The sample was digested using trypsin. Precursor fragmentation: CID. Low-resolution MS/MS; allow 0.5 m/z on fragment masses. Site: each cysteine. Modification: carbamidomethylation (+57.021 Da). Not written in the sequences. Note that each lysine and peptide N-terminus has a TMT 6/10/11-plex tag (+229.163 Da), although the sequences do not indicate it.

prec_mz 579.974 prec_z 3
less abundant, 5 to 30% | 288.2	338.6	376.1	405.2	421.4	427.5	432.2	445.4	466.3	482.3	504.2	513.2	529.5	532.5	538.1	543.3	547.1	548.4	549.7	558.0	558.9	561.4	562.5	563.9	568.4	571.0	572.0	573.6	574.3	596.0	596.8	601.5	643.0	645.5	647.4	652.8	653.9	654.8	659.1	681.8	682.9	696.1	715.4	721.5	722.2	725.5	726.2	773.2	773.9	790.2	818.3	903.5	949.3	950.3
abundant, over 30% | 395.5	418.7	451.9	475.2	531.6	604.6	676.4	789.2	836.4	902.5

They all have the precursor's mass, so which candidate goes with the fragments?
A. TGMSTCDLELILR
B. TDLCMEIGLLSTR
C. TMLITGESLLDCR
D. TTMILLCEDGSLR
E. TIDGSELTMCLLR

The answer is TTMILLCEDGSLR, option D. Matched b and y ions: 2 for A, 1 for B, 5 for C, 13 for D and 4 for E.

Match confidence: very strong
Peak identities:
  288.2 y2
  547.1 y5
  836.4 y7
  418.7 y7(2+)
  949.3 y8
  475.2 y8(2+)
  789.2 b5
  902.5 b6
  451.9 b6(2+)
  726.2 b11(2+)
  466.3 y8-H2O(2+)
  432.2 y4 or b2
  531.6 y9(2+) or b7(2+)
  653.9 y11(2+) or b9(2+)
  676.4 b4 or y6
  574.3 precursor-H2O(3+)
  790.2 b5 iso1
  903.5 b6 iso1
  950.3 y8 iso1